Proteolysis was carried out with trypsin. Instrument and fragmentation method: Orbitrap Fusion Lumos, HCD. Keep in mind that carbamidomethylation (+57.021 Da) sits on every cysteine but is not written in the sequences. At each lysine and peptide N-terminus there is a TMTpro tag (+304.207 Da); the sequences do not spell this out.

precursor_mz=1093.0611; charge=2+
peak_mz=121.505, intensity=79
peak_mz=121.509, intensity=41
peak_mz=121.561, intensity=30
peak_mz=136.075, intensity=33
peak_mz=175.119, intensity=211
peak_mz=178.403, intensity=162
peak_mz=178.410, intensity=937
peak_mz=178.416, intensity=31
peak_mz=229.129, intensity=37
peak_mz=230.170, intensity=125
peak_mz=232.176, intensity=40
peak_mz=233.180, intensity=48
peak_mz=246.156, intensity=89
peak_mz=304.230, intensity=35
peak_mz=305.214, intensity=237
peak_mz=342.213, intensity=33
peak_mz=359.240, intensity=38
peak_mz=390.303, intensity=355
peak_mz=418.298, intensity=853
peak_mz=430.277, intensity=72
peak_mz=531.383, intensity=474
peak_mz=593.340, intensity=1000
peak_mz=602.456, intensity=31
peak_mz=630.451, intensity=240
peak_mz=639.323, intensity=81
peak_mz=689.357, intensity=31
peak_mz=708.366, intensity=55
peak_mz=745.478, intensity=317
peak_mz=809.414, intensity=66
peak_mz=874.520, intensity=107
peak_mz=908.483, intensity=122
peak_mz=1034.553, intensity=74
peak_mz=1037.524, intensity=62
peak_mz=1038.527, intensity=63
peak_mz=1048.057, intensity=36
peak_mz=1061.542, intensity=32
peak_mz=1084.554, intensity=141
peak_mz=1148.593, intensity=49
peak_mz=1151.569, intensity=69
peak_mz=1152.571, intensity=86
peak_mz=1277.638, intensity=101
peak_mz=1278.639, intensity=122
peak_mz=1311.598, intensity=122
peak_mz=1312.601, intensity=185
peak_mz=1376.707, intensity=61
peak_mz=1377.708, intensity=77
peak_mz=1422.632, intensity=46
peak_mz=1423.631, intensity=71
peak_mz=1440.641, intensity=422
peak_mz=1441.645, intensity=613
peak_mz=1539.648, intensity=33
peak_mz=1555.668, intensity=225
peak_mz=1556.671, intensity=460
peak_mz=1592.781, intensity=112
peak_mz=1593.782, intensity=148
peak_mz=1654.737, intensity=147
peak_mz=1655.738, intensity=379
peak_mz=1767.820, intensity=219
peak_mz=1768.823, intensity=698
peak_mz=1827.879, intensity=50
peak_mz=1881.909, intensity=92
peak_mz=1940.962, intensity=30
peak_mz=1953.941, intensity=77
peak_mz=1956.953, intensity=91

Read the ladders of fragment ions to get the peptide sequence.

Neutral precursor mass: 2184.108 Da, from m/z 1093.0611 at charge 2+.

The y ladder begins at 19.018 (water plus a proton) and is read from the C-terminus:
y1 175.119: +156.101 = R
y2 246.156: +71.037 = A
y3 359.240: +113.084 = L/I
y4 430.277: +71.037 = A
y5 593.340: +163.063 = Y
y6 708.366: +115.026 = D
y7 809.414: +101.048 = T
y8 908.483: +99.069 = V
y9 1037.524: +129.041 = E
y10 1151.569: +114.045 = N
y11 1311.598: +160.029 = C(+57.02)
y12 1440.641: +129.043 = E
y13 1555.668: +115.027 = D
y14 1654.737: +99.069 = V
y15 1767.820: +113.083 = L/I
From the last y ion to the whole peptide (MH+): 417.29 = L/I with the terminal +304.21

The b-ion series, read from the N-terminus, with a start of 1.007 (one proton):
b1 418.298: +417.291 = L/I with the terminal +304.21
b2 531.383: +113.085 = L/I
b3 630.451: +99.068 = V
b4 745.478: +115.027 = D
b5 874.520: +129.042 = E
b6 1034.553: +160.033 = C(+57.02)
b7 1148.593: +114.040 = N
b8 1277.638: +129.045 = E
b9 1376.707: +99.069 = V
b11 1592.781: +216.074 = a mass that would fit D + T, or E + S

The sequence assigned to this spectrum is ILVDECNEVTDYAIAR, and its computed mass is 2184.106 Da. Note that the steps do not separate L from I.

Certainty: high, 99%
Fragment matches: 175.119 (y1) | 246.156 (y2) | 359.240 (y3) | 430.277 (y4) | 593.340 (y5) | 708.366 (y6) | 809.414 (y7) | 908.483 (y8) | 1037.524 (y9) | 1151.569 (y10) | 1311.598 (y11) | 1440.641 (y12) | 1555.668 (y13) | 1654.737 (y14) | 1767.820 (y15) | 418.298 (b1) | 531.383 (b2) | 630.451 (b3) | 745.478 (b4) | 874.520 (b5) | 1034.553 (b6) | 1148.593 (b7) | 1277.638 (b8) | 1376.707 (b9) | 1592.781 (b11) | 229.129 (y2-NH3) | 342.213 (y3-NH3) | 1422.632 (y12-H2O) | 390.303 (a1) | 602.456 (a3) | 1084.554 (parent-NH3(2+)) | 136.075 (imm(Y)) | 305.214 (whole tag) | 1038.527 (y9 M+1) | 1152.571 (y10 M+1) | 1278.639 (b8 M+1) | 1312.601 (y11 M+1) | 1377.708 (b9 M+1) | 1423.631 (y12-H2O M+1) | 1441.645 (y12 M+1) | 1593.782 (b11 M+1)